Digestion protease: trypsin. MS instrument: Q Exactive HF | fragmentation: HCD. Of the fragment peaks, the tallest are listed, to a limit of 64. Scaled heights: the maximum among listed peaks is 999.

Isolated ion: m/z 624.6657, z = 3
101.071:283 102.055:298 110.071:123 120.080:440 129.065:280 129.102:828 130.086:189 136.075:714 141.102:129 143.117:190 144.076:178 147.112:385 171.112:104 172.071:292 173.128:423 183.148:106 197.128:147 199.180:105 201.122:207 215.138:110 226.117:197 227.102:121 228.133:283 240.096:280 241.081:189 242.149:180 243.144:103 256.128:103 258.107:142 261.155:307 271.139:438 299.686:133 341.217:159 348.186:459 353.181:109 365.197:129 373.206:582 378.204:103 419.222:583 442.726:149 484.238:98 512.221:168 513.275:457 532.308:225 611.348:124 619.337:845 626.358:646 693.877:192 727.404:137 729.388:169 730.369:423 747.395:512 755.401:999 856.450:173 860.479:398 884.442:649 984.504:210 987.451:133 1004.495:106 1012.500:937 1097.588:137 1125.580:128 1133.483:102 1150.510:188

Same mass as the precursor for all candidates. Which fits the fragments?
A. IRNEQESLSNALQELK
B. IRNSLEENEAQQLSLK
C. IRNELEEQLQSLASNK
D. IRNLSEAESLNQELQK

Answer: C

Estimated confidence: 99%
Annotation: 101.07 imm. Q | 102.06 imm. E | 129.10 y1-H2O | 130.09 y1-NH3 | 147.11 y1 | 173.13 internal SL-CO | 201.12 internal SL | 240.10 internal EQ-H2O | 242.15 internal QL | 243.14 y2-H2O | 258.11 internal EQ | 261.16 y2 | 348.19 y3 | 365.20 y7-H2O^2 | 378.20 b6^2 | 419.22 y4 | 442.73 b7^2 | 513.28 b4 | 532.31 y5 | 619.34 y6 | 626.36 b5 | 727.40 a6 | 729.39 y7-H2O | 730.37 y7-NH3 | 747.40 y7 | 755.40 b6 | 856.45 a7 | 860.48 y8 | 884.44 b7 | 984.50 a8 | 1012.50 b8 | 1097.59 a9 | 1125.58 b9